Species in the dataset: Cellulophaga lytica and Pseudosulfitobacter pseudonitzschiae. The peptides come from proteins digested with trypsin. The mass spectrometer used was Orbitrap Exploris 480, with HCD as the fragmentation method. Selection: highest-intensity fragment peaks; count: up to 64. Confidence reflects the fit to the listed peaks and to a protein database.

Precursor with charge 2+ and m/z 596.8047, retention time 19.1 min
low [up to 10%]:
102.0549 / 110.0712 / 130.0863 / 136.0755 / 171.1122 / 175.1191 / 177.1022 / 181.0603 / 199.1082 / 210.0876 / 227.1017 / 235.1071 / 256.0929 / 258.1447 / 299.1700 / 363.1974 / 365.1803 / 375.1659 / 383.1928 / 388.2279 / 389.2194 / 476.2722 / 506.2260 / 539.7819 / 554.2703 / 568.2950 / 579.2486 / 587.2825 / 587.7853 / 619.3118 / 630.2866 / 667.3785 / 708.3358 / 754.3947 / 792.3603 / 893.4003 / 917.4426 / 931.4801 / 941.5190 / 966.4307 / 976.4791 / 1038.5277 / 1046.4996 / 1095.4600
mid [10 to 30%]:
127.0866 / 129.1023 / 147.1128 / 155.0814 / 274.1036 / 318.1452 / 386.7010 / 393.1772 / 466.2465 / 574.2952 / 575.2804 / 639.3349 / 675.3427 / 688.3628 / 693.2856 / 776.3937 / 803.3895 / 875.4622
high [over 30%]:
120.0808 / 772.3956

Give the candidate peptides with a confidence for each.
GPYVHYSLEK
Chance of being right: 99%
Competing matches: -

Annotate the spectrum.
- y_6, 776.3937
- y_1-H2O, 129.1023
- b_3, 318.1452
- b_2, 155.0814
- y_1, 147.1128
- y_7, 875.4622
- y_5, 639.3349
- a_2, 127.0866
- y_8, 1038.5277
- y_4, 476.2722
- y_9(2+), 568.2950
- immonium Y, 136.0755
- y_1-NH3, 130.0863
- immonium H, 110.0712
- y_2-H2O, 258.1447
- b_9, 1046.4996
- b_5, 554.2703
- immonium E, 102.0549
Likely also present: ESGFPTGEGVGR/2 at m/z 596.78, with y_1 175.1191, b_3 274.1036, y_4 388.2279, y_6 574.2952, y_7 675.3427, y_8 772.3956, y_10 976.4791